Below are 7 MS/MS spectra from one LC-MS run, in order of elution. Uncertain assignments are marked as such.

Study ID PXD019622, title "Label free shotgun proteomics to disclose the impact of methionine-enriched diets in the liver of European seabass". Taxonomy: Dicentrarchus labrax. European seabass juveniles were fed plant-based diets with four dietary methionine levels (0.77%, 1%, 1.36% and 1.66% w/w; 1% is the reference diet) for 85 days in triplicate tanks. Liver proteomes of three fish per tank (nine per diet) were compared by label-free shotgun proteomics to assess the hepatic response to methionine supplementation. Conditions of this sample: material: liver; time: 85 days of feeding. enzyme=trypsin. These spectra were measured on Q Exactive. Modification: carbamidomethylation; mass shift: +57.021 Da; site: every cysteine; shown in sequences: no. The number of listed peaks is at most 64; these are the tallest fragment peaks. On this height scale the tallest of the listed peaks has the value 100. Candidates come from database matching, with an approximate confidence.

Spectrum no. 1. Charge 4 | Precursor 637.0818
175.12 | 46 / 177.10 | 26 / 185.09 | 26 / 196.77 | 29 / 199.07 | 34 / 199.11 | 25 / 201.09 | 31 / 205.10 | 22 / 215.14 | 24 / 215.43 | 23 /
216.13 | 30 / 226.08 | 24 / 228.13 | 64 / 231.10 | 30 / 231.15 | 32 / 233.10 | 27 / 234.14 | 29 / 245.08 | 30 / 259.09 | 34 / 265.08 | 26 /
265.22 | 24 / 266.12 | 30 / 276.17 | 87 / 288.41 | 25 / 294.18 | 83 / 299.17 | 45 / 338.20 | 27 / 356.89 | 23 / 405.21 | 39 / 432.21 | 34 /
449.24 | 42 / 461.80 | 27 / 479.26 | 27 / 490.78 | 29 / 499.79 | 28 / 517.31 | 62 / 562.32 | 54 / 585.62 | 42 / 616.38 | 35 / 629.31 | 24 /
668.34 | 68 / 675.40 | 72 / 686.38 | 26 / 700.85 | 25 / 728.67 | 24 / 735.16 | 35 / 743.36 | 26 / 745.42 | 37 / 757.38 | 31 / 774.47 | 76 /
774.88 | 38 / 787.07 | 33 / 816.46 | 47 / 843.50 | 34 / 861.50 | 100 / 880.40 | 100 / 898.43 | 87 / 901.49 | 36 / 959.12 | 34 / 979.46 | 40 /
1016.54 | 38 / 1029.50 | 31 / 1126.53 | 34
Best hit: FKENPEPDRASIYHSVIINTSK
P(correct): 0.90
Modified residues: none
Peaks accounted for:
175.12 | 46 = ? / 177.10 | 26 = ? / 185.09 | 26 = ? / 196.77 | 29 = ? / 199.07 | 34 = ? / 199.11 | 25 = ? / 201.09 | 31 = ? / 205.10 | 22 = ? / 215.14 | 24 = ? / 215.43 | 23 = ? /
216.13 | 30 = y2-H2O / 226.08 | 24 = ? / 228.13 | 64 = ? / 231.10 | 30 = ? / 231.15 | 32 = ? / 233.10 | 27 = ? / 234.14 | 29 = y2 / 245.08 | 30 = ? / 259.09 | 34 = ? / 265.08 | 26 = ? /
265.22 | 24 = ? / 266.12 | 30 = ? / 276.17 | 87 = b2 / 288.41 | 25 = ? / 294.18 | 83 = ? / 299.17 | 45 = ? / 338.20 | 27 = y6^2+ / 356.89 | 23 = ? / 405.21 | 39 = b3 / 432.21 | 34 = y4-NH3 /
449.24 | 42 = y4 / 461.80 | 27 = ? / 479.26 | 27 = ? / 490.78 | 29 = y9-H2O^2+ / 499.79 | 28 = y9^2+ / 517.31 | 62 = ? / 562.32 | 54 = y5 / 585.62 | 42 = ? / 616.38 | 35 = ? / 629.31 | 24 = ? /
668.34 | 68 = ? / 675.40 | 72 = y6 / 686.38 | 26 = ? / 700.85 | 25 = ? / 728.67 | 24 = ? / 735.16 | 35 = ? / 743.36 | 26 = ? / 745.42 | 37 = ? / 757.38 | 31 = y20^3+ / 774.47 | 76 = y7 /
774.88 | 38 = ? / 787.07 | 33 = ? / 816.46 | 47 = ? / 843.50 | 34 = y8-H2O / 861.50 | 100 = y8 / 880.40 | 100 = ? / 898.43 | 87 = ? / 901.49 | 36 = ? / 959.12 | 34 = ? / 979.46 | 40 = ? /
1016.54 | 38 = ? / 1029.50 | 31 = ? / 1126.53 | 34 = ?

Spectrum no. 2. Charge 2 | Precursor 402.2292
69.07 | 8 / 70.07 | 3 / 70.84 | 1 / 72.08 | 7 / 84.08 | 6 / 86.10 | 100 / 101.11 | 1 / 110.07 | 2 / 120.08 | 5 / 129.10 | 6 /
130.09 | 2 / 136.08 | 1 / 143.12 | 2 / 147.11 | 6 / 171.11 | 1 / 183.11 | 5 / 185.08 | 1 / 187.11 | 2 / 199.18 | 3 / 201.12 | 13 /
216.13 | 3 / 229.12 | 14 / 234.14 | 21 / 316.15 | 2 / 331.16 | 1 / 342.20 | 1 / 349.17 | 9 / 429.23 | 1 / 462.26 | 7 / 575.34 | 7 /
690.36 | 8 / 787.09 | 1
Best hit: IDLLDSK
P(correct): 0.98
Modified residues: none
Peaks accounted for:
69.07 | 8 = ? / 70.07 | 3 = ? / 70.84 | 1 = ? / 72.08 | 7 = ? / 84.08 | 6 = imm(K-NH3) / 86.10 | 100 = imm(L/I) / 101.11 | 1 = imm(K) / 110.07 | 2 = ? / 120.08 | 5 = ? / 129.10 | 6 = y1-H2O /
130.09 | 2 = y1-NH3 / 136.08 | 1 = ? / 143.12 | 2 = ? / 147.11 | 6 = y1 / 171.11 | 1 = ? / 183.11 | 5 = ? / 185.08 | 1 = ? / 187.11 | 2 = ? / 199.18 | 3 = ? / 201.12 | 13 = a2 /
216.13 | 3 = y2-H2O / 229.12 | 14 = b2 / 234.14 | 21 = y2 / 316.15 | 2 = internal LDS / 331.16 | 1 = y3-H2O / 342.20 | 1 = b3 / 349.17 | 9 = y3 / 429.23 | 1 = internal LLDS / 462.26 | 7 = y4 / 575.34 | 7 = y5 /
690.36 | 8 = y6 / 787.09 | 1 = ?

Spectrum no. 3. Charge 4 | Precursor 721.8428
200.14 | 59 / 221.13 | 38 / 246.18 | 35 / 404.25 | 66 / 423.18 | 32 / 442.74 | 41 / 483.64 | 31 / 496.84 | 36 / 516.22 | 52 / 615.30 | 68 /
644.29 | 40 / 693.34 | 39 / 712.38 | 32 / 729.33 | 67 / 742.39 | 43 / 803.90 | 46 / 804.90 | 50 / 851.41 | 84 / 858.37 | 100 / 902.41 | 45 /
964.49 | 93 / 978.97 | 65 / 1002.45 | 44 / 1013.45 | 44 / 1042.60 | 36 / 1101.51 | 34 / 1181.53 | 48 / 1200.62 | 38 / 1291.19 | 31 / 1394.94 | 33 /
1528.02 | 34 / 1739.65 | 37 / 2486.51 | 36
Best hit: GHSSFVNEATFTPDGHHVISASSDGTVK
P(correct): 0.90
Modified residues: none
Organism: Dicentrarchus labrax
Peaks accounted for:
200.14 | 59 = ? / 221.13 | 38 = ? / 246.18 | 35 = y2 / 404.25 | 66 = y4 / 423.18 | 32 = ? / 442.74 | 41 = ? / 483.64 | 31 = ? / 496.84 | 36 = ? / 516.22 | 52 = b5 / 615.30 | 68 = b6 /
644.29 | 40 = ? / 693.34 | 39 = y7 / 712.38 | 32 = ? / 729.33 | 67 = b7 / 742.39 | 43 = ? / 803.90 | 46 = y16^2+ / 804.90 | 50 = ? / 851.41 | 84 = y9 / 858.37 | 100 = b8 / 902.41 | 45 = ? /
964.49 | 93 = y10 / 978.97 | 65 = ? / 1002.45 | 44 = ? / 1013.45 | 44 = ? / 1042.60 | 36 = ? / 1101.51 | 34 = ? / 1181.53 | 48 = ? / 1200.62 | 38 = y12 / 1291.19 | 31 = ? / 1394.94 | 33 = ? /
1528.02 | 34 = ? / 1739.65 | 37 = ? / 2486.51 | 36 = ?

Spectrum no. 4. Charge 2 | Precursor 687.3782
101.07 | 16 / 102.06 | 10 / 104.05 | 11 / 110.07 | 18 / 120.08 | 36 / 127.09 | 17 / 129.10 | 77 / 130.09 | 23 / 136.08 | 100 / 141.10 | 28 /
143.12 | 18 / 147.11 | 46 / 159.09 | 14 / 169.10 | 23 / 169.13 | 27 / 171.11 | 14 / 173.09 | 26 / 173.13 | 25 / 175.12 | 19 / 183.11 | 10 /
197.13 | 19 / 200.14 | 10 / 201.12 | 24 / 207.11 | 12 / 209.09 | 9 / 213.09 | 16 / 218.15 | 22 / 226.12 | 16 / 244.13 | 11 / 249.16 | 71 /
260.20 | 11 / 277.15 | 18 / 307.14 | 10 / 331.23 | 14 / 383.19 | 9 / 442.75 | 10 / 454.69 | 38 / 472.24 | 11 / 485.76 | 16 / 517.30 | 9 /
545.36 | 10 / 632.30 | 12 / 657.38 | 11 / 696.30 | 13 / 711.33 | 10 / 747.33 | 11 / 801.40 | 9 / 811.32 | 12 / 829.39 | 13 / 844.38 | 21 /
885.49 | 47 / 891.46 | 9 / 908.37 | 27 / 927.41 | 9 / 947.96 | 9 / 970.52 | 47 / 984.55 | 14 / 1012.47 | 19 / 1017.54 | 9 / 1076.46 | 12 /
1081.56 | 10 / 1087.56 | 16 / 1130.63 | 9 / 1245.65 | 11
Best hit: KDIDDLELTLAK
P(correct): 0.65
Also possible: KDIDDLEITLAK (0.30)
The I/L forms fit the peaks equally well.
Peaks accounted for for the leading candidate:
101.07 | 16 = ? / 102.06 | 10 = imm(E) / 104.05 | 11 = ? / 110.07 | 18 = ? / 120.08 | 36 = ? / 127.09 | 17 = ? / 129.10 | 77 = y1-H2O / 130.09 | 23 = y1-NH3 / 136.08 | 100 = ? / 141.10 | 28 = ? /
143.12 | 18 = ? / 147.11 | 46 = y1 / 159.09 | 14 = ? / 169.10 | 23 = ? / 169.13 | 27 = ? / 171.11 | 14 = ? / 173.09 | 26 = ? / 173.13 | 25 = ? / 175.12 | 19 = ? / 183.11 | 10 = ? /
197.13 | 19 = ? / 200.14 | 10 = y2-H2O / 201.12 | 24 = y2-NH3 / 207.11 | 12 = ? / 209.09 | 9 = ? / 213.09 | 16 = ? / 218.15 | 22 = y2 / 226.12 | 16 = b2-H2O / 244.13 | 11 = b2 / 249.16 | 71 = ? /
260.20 | 11 = ? / 277.15 | 18 = ? / 307.14 | 10 = ? / 331.23 | 14 = y3 / 383.19 | 9 = ? / 442.75 | 10 = ? / 454.69 | 38 = ? / 472.24 | 11 = b4 / 485.76 | 16 = ? / 517.30 | 9 = ? /
545.36 | 10 = y5 / 632.30 | 12 = ? / 657.38 | 11 = y6-NH3 / 696.30 | 13 = ? / 711.33 | 10 = ? / 747.33 | 11 = ? / 801.40 | 9 = a7 / 811.32 | 12 = ? / 829.39 | 13 = b7 / 844.38 | 21 = ? /
885.49 | 47 = y8-NH3 / 891.46 | 9 = ? / 908.37 | 27 = ? / 927.41 | 9 = ? / 947.96 | 9 = ? / 970.52 | 47 = ? / 984.55 | 14 = ? / 1012.47 | 19 = ? / 1017.54 | 9 = y9 / 1076.46 | 12 = ? /
1081.56 | 10 = ? / 1087.56 | 16 = ? / 1130.63 | 9 = y10 / 1245.65 | 11 = y11

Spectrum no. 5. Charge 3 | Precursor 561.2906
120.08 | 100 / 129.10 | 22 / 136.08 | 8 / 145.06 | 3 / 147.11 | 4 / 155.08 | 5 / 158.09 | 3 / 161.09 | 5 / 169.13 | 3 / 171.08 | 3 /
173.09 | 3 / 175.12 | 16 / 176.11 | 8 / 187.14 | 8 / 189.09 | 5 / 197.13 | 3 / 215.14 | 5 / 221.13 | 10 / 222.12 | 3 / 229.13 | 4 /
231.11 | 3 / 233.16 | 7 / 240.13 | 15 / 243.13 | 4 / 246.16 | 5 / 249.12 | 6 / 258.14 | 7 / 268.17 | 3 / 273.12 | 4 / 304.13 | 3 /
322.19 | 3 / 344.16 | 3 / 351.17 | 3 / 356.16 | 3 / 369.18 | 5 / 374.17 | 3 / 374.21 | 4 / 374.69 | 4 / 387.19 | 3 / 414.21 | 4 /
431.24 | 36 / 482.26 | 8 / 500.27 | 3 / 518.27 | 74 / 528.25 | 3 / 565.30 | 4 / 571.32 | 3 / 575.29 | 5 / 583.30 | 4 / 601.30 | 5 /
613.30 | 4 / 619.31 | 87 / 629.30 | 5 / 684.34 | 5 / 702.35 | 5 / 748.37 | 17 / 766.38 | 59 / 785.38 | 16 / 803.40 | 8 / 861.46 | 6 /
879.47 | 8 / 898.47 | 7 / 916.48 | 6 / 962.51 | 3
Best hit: EKELMATLFTSGQAR
P(correct): 0.99
Modified residues: none
Organism: Dicentrarchus labrax
Peaks accounted for:
120.08 | 100 = imm(F) / 129.10 | 22 = ? / 136.08 | 8 = ? / 145.06 | 3 = internal SG / 147.11 | 4 = ? / 155.08 | 5 = internal AT-H2O / 158.09 | 3 = y1-NH3 / 161.09 | 5 = internal TS-CO / 169.13 | 3 = ? / 171.08 | 3 = internal TS-H2O /
173.09 | 3 = internal AT / 175.12 | 16 = y1 / 176.11 | 8 = ? / 187.14 | 8 = internal TL-CO / 189.09 | 5 = internal TS / 197.13 | 3 = internal TL-H2O / 215.14 | 5 = internal TL / 221.13 | 10 = internal FT-CO / 222.12 | 3 = ? / 229.13 | 4 = y2-NH3 /
231.11 | 3 = internal FT-H2O / 233.16 | 7 = ? / 240.13 | 15 = b2-H2O / 243.13 | 4 = internal EL / 246.16 | 5 = y2 / 249.12 | 6 = internal FT / 258.14 | 7 = b2 / 268.17 | 3 = ? / 273.12 | 4 = internal SGQ / 304.13 | 3 = internal MAT /
322.19 | 3 = ? / 344.16 | 3 = internal SGQA / 351.17 | 3 = ? / 356.16 | 3 = internal ELM-H2O / 369.18 | 5 = b3-H2O / 374.17 | 3 = internal ELM / 374.21 | 4 = y3 / 374.69 | 4 = y7-H2O^2+ / 387.19 | 3 = b3 / 414.21 | 4 = y4-NH3 /
431.24 | 36 = y4 / 482.26 | 8 = b4-H2O / 500.27 | 3 = b4 / 518.27 | 74 = y5 / 528.25 | 3 = ? / 565.30 | 4 = ? / 571.32 | 3 = ? / 575.29 | 5 = ? / 583.30 | 4 = ? / 601.30 | 5 = y6-H2O /
613.30 | 4 = b5-H2O / 619.31 | 87 = y6 / 629.30 | 5 = ? / 684.34 | 5 = b6-H2O / 702.35 | 5 = b6 / 748.37 | 17 = y7-H2O / 766.38 | 59 = y7 / 785.38 | 16 = b7-H2O / 803.40 | 8 = b7 / 861.46 | 6 = y8-H2O /
879.47 | 8 = y8 / 898.47 | 7 = b8-H2O / 916.48 | 6 = b8 / 962.51 | 3 = y9-H2O

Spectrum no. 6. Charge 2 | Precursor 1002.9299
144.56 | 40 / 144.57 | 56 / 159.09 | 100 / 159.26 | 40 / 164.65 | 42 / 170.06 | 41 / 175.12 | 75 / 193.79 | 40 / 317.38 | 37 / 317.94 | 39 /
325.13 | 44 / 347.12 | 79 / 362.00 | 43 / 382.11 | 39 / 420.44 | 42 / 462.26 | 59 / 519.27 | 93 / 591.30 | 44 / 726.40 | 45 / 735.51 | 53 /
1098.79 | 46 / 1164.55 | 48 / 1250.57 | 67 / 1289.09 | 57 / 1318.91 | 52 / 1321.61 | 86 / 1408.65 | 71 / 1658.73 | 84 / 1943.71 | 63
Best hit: WCSYSASNNSTIDSAWR
P(correct): 0.90
Modified residues: only the fixed ones
Organism: Dicentrarchus labrax
Peaks accounted for:
144.56 | 40 = ? / 144.57 | 56 = ? / 159.09 | 100 = imm(W) / 159.26 | 40 = ? / 164.65 | 42 = ? / 170.06 | 41 = ? / 175.12 | 75 = y1 / 193.79 | 40 = ? / 317.38 | 37 = ? / 317.94 | 39 = ? /
325.13 | 44 = ? / 347.12 | 79 = b2 / 362.00 | 43 = ? / 382.11 | 39 = ? / 420.44 | 42 = ? / 462.26 | 59 = ? / 519.27 | 93 = y4 / 591.30 | 44 = ? / 726.40 | 45 = ? / 735.51 | 53 = ? /
1098.79 | 46 = ? / 1164.55 | 48 = ? / 1250.57 | 67 = y11 / 1289.09 | 57 = ? / 1318.91 | 52 = ? / 1321.61 | 86 = y12 / 1408.65 | 71 = y13 / 1658.73 | 84 = y15 / 1943.71 | 63 = ?

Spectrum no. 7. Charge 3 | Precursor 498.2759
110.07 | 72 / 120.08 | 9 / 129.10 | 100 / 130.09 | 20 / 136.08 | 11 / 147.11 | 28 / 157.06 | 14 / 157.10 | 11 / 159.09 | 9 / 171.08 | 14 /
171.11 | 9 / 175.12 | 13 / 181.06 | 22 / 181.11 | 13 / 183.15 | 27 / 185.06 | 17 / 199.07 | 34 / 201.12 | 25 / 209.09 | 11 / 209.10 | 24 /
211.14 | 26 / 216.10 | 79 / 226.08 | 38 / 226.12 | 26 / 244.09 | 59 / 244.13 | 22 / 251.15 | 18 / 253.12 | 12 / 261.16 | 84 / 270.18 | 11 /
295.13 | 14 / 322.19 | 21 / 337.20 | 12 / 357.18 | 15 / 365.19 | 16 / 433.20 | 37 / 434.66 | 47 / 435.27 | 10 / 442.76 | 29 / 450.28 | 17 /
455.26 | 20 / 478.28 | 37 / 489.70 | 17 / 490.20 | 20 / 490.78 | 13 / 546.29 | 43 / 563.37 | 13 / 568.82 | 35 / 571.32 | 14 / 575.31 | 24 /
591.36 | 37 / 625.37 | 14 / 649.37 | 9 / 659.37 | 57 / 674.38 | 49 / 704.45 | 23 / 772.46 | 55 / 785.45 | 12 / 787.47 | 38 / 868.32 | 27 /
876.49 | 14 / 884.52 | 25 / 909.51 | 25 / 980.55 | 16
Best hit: NELGVAHLLLGDNK
P(correct): 0.99
Modified residues: none
Organism: Dicentrarchus labrax
Peaks accounted for:
110.07 | 72 = imm(H) / 120.08 | 9 = ? / 129.10 | 100 = y1-H2O / 130.09 | 20 = y1-NH3 / 136.08 | 11 = ? / 147.11 | 28 = y1 / 157.06 | 14 = ? / 157.10 | 11 = internal GV / 159.09 | 9 = ? / 171.08 | 14 = ? /
171.11 | 9 = internal LG / 175.12 | 13 = ? / 181.06 | 22 = ? / 181.11 | 13 = internal AH-CO / 183.15 | 27 = ? / 185.06 | 17 = ? / 199.07 | 34 = ? / 201.12 | 25 = ? / 209.09 | 11 = ? / 209.10 | 24 = internal AH /
211.14 | 26 = ? / 216.10 | 79 = a2 / 226.08 | 38 = b2-H2O / 226.12 | 26 = ? / 244.09 | 59 = b2 / 244.13 | 22 = y2-NH3 / 251.15 | 18 = internal HL / 253.12 | 12 = ? / 261.16 | 84 = y2 / 270.18 | 11 = internal LGV /
295.13 | 14 = ? / 322.19 | 21 = internal AHL / 337.20 | 12 = ? / 357.18 | 15 = b3 / 365.19 | 16 = internal GVAH / 433.20 | 37 = y4 / 434.66 | 47 = ? / 435.27 | 10 = internal AHLL / 442.76 | 29 = ? / 450.28 | 17 = ? /
455.26 | 20 = y8^2+ / 478.28 | 37 = ? / 489.70 | 17 = ? / 490.20 | 20 = ? / 490.78 | 13 = y9^2+ / 546.29 | 43 = y5 / 563.37 | 13 = ? / 568.82 | 35 = y11^2+ / 571.32 | 14 = ? / 575.31 | 24 = ? /
591.36 | 37 = ? / 625.37 | 14 = y12^2+ / 649.37 | 9 = ? / 659.37 | 57 = y6 / 674.38 | 49 = ? / 704.45 | 23 = ? / 772.46 | 55 = y7 / 785.45 | 12 = ? / 787.47 | 38 = ? / 868.32 | 27 = ? /
876.49 | 14 = ? / 884.52 | 25 = ? / 909.51 | 25 = y8 / 980.55 | 16 = y9